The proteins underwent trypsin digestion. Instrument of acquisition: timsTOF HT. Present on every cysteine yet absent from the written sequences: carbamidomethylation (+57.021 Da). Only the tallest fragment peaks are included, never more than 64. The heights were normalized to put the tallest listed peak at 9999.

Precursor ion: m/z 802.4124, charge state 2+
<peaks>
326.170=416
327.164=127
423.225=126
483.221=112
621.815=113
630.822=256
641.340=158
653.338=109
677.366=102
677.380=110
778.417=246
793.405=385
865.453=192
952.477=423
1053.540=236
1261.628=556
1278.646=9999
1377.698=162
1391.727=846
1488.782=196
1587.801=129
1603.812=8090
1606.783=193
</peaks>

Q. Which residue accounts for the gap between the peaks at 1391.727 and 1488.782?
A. A residue mass of 97.053, that of proline (P), matches the observed gap of 97.055.

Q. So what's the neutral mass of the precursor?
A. Using (m/z − 1.00728) × 2, the mass is 1602.810 Da.

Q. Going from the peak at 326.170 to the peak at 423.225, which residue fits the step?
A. Peak-to-peak difference 97.055; matches proline (P), residue mass 97.053.

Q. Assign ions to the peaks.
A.
m/z 677.366: y6
m/z 778.417: y7
m/z 865.453: y8
m/z 952.477: y9
m/z 1053.540: y10
m/z 1278.646: y12
m/z 1391.727: y13
m/z 1488.782: y14
m/z 326.170: b3
m/z 423.225: b4
m/z 1261.628: y12-NH3
m/z 630.822: y12-H2O++
m/z 793.405: p-H2O++
m/z 1603.812: p
m/z 327.164: int PQT

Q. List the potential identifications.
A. DPIPQTSSTGFANLR
How sure: 0.99
Not ruled out: -

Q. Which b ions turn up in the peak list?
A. b3 and b4.

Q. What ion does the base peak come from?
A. The annotation at m/z 1278.646 is y12, which stands for the last 12 residues (PQTSSTGFANLR), charge 1+.

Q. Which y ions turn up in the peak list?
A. y6, y7, y8, y9, y10, y12, y13 and y14.